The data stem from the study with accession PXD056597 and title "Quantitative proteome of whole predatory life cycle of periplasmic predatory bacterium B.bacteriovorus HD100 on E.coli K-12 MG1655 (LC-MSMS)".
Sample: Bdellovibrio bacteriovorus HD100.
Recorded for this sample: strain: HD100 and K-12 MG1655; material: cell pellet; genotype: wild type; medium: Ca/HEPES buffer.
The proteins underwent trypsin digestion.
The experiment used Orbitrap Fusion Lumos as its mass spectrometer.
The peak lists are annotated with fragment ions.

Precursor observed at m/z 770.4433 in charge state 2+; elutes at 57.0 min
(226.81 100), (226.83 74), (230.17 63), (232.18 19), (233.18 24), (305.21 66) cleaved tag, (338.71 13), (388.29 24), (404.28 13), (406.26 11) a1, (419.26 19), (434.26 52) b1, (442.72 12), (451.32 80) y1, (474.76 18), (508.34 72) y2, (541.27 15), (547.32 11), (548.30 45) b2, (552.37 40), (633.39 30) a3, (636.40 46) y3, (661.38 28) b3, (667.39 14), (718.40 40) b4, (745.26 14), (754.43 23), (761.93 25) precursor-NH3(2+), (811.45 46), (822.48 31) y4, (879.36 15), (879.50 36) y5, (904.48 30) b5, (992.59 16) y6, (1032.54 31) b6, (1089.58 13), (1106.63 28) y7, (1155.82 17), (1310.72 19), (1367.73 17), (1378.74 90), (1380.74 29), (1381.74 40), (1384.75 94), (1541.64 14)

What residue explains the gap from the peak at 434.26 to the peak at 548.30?
The gap equals 114.04 and corresponds to asparagine (N), which has a residue mass of 114.04.

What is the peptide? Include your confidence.
1. (+304.21)-ENLGWQGK(+304.21) - very strong

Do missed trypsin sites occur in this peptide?
None were missed.

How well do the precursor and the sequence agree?
From the calculated m/z, 770.4424, an error of +1.2 ppm follows.